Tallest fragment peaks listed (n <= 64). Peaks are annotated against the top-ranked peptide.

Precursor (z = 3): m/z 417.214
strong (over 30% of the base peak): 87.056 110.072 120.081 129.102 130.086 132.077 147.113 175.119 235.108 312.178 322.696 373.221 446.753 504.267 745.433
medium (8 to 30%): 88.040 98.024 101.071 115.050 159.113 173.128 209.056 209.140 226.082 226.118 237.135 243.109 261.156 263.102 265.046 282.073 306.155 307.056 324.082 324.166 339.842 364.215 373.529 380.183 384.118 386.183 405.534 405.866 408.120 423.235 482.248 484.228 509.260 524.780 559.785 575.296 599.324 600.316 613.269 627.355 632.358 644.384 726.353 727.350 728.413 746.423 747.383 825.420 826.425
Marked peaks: y1 +K 147.113, y2 +N 261.156, y5 +NRI 644.384, y5²⁺ 322.696, y6 +T 745.433, y6²⁺ 373.221, y7²⁺ +F 446.753, y8²⁺ +D 504.267, b2 +NQ 243.109, y1-H2O 129.102, y1-NH3 130.086, y5-NH3 627.355, y6-H2O²⁺ 364.215, y9-NH3²⁺ 559.785, b2-NH3 226.082, a1 87.056, DF-CO internal 235.108, DF internal 263.102, immonium D 88.040, immonium Q 101.071, immonium F 120.081
Candidate sequences:
#1 NQDFTNRINK (0.99)
Mods: none; Molecular formula: C52H84N18O18; Theoretical neutral mass: 1248.6211 Da; Intensity explained: 50%; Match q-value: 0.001; Measured neutral mass: 1248.620 Da; Peptide ends: one end was not made by the enzyme; Order not fixed by the main ion series: N1-Q2, N6-I8

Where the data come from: The analysed material came from Homo sapiens. Sample conditions: material: healthy skin; clinical group: healthy volunteer. The digest was prepared with trypsin. The instrument in this experiment was Q Exactive; ions were fragmented by HCD.